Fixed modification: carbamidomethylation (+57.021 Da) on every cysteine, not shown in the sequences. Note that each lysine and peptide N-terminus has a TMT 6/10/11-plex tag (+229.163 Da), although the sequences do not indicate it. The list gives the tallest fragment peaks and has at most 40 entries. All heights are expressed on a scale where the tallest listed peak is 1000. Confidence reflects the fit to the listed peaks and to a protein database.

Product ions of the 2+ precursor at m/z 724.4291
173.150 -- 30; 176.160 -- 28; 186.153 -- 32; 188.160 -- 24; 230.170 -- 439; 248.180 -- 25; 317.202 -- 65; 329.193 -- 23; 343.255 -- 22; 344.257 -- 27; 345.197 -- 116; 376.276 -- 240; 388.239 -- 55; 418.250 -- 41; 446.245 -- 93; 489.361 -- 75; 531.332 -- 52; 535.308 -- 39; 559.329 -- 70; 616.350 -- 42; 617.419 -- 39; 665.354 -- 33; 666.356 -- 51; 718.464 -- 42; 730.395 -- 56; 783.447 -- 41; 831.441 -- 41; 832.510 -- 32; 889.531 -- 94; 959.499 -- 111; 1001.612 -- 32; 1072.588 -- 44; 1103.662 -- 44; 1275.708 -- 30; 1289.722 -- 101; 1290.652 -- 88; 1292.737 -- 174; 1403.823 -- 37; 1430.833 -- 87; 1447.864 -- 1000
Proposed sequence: DTLGNTQIK, probability 99%
Molecular formula: C57[13C]8H112N14[15N]2O20
Matched intensity: 47%
Protein: Fibroblast growth factor-binding protein 1 (FGFBP1, Q14512)
Protein positions: 41-49
Precursor neutral mass: 1446.844 Da
Annotation: 230.170 -> whole tag, 317.202 -> a1, 345.197 -> b1, 376.276 -> y1, 418.250 -> a2, 446.245 -> b2, 489.361 -> y2, 531.332 -> a3, 559.329 -> b3, 616.350 -> b4, 617.419 -> y3, 718.464 -> y4, 730.395 -> b5, 831.441 -> b6, 832.510 -> y5, 889.531 -> y6, 959.499 -> b7, 1072.588 -> b8, 1103.662 -> y8

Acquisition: Derived from Homo sapiens. Recorded for this sample: material: esophageal biopsy; multiplexed: Barrett's esophagus, paired adjacent normal and non-Barrett's control biopsies. Enzyme: trypsin. Instrument of acquisition: Q Exactive HF-X. Peaks come from MaxQuant's processed lists, in which most multiply charged fragments are given as 1+.